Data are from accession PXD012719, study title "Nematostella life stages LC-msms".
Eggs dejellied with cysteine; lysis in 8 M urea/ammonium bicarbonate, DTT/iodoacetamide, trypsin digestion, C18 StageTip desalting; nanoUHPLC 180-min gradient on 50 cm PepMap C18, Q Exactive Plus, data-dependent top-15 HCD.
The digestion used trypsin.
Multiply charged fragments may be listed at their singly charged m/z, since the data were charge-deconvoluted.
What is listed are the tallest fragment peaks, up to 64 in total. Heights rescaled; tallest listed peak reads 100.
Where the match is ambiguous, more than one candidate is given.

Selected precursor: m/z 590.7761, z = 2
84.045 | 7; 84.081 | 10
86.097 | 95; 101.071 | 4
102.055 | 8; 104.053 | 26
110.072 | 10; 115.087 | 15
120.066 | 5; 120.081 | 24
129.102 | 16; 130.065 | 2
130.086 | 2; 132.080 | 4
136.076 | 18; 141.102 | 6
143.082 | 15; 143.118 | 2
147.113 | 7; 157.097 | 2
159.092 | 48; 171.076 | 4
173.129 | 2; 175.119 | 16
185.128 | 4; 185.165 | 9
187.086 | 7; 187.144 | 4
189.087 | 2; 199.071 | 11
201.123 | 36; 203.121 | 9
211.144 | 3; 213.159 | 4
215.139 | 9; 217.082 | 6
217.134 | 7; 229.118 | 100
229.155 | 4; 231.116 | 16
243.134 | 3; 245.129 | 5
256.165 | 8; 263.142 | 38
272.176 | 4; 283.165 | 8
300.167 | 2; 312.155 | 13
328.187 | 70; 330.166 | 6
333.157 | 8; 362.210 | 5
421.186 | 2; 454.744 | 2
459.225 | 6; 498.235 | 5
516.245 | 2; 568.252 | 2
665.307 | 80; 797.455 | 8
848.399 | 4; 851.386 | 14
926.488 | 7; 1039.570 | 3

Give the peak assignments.
y1 at 175.119, y3 at 421.186, y4 at 568.252, y5 at 665.307, y5^2 at 333.157, y6 at 851.386, b2 at 217.082, b3 at 330.166, b4 at 516.245, b2-H2O at 199.071, b3-H2O at 312.155, b4-H2O at 498.235, a1 at 102.055, a2 at 189.087, internal-SL-CO at 173.129, internal-SL at 201.123, internal-PF-CO at 217.134, internal-PF at 245.129, immonium E-H2O at 84.045, immonium L/I at 86.097, immonium M at 104.053, immonium F at 120.081, immonium W at 159.092

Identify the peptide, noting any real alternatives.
{"ESLWPFMDR": "almost certain, 99%"}

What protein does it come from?
alpha-amylase (NEMVEDRAFT_v1g244710, A7SEK4), residues 373 to 381.

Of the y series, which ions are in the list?
y1, y3, y4, y5 and y6.

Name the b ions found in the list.
b2, b3 and b4.

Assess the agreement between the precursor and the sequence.
By calculation the m/z is 590.7764, which means an error of -0.5 ppm.